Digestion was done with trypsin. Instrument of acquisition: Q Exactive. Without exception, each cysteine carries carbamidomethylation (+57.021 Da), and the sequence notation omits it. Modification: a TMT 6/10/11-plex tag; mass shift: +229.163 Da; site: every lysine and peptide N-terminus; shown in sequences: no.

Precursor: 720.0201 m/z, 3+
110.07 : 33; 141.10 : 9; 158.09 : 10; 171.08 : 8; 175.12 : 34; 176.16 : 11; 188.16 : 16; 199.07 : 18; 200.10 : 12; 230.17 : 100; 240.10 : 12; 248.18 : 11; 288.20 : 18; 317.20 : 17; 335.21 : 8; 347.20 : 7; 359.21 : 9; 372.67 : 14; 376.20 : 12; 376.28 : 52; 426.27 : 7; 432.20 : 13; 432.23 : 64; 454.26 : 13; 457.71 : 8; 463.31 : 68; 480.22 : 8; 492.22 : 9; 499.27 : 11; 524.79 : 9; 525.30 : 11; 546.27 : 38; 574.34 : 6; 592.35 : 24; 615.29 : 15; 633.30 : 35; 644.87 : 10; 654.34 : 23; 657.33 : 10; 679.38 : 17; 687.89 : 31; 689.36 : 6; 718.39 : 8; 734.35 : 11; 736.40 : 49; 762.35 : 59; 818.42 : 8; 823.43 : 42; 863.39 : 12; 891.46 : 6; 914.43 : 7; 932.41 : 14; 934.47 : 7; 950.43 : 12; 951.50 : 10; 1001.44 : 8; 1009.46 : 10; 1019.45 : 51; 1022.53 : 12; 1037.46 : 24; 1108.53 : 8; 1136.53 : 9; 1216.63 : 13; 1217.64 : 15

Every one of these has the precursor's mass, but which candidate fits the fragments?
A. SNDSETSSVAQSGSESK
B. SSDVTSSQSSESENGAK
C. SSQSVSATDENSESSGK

Answer: A (SNDSETSSVAQSGSESK).

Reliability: near certain, 99%
Identified fragments:
| m/z | ion |
|---|---|
| 230.17 | cleaved tag |
| 463.31 | y2 |
| 762.35 | b5 |
| 376.28 | y1 |
| 1019.45 | b8-H2O |
| 736.40 | y5 |
| 823.43 | y6 |
| 546.27 | b3 |
| 633.30 | b4 |
| 592.35 | y3 |
| 1037.46 | b8 |
| 317.20 | b1 |
| 679.38 | y4 |
| 615.29 | b4-H2O |
| 932.41 | b7-H2O |
| 863.39 | b6 |
| 1022.53 | y8 |
| 950.43 | b7 |
| 200.10 | internal AQ |
| 734.35 | a5 |
| 1009.46 | a8 |
| 951.50 | y7 |
| 1136.53 | b9 |
| 1108.53 | a9 |
| 718.39 | y5-H2O |
| 934.47 | y7-NH3 |
| 574.34 | y3-H2O |